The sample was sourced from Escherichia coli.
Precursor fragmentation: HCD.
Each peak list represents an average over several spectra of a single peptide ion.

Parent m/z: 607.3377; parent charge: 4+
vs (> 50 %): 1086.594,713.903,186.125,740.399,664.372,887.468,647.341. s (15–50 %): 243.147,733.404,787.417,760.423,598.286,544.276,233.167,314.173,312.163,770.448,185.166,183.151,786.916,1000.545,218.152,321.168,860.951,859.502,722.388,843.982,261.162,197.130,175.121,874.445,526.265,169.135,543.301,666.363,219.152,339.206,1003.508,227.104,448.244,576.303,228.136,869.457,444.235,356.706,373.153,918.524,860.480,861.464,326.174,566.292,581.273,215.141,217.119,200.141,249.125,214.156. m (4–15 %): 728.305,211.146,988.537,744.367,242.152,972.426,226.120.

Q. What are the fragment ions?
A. y2 +AK 218.15, y4 +TE 448.24, y5 +Q 576.30, y6 +A 647.34, y7 +L 760.42, y8 +V 859.50, y9 +E 988.54, y10(2+) +P 543.30, y13(2+) +GGK 664.37, y14(2+) +V 713.90, y15(2+) +L 770.45, y16(2+) +F 843.98, b6 544.28, b7(2+) +P 321.17, b8 +V 740.40, b9 +F 887.47, b9(2+) 444.24, b10 +L 1000.55, y2-H2O 200.14, b6-H2O 526.27, b7-H2O(2+) 312.16, b8-H2O 722.39, b9-H2O 869.46, int PV-CO 169.14, int GK 186.13, int PV 197.13, int PE 227.10, int FL-CO 233.17, int GGK 243.15, int FL 261.16, int PEV 326.17

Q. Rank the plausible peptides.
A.
#1 AGKEGTPVFLVGGKPEVLAQTEAK, probability 0.99

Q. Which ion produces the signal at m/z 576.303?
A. The signal at m/z 576.303 corresponds to y5, namely the last 5 residues (QTEAK), charge 1+.